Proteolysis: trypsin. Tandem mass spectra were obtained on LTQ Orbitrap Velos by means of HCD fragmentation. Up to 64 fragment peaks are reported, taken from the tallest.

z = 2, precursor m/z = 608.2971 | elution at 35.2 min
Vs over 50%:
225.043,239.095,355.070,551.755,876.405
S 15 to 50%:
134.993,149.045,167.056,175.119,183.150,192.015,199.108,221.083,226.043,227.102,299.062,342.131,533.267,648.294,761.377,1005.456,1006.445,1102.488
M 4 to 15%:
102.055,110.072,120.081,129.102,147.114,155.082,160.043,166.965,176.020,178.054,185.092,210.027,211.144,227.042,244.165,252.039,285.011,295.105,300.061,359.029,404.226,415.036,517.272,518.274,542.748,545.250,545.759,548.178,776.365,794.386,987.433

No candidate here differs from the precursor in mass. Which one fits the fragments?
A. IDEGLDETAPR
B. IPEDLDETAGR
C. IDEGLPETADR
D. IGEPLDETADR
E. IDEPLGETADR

Answer: B
The number of matched b and y ions is 3 for A, 9 for B, 3 for C, 3 for D and 5 for E.

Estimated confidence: secure
Annotated peaks: 102.055 (immonium E); 175.119 (y1); 183.150 (a2); 211.144 (b2); 342.131 (PED internal); 404.226 (y4); 533.267 (y5); 542.748 (y10-H2O^2); 551.755 (y10^2); 648.294 (y6); 761.377 (y7); 876.405 (y8); 987.433 (y9-H2O); 1005.456 (y9)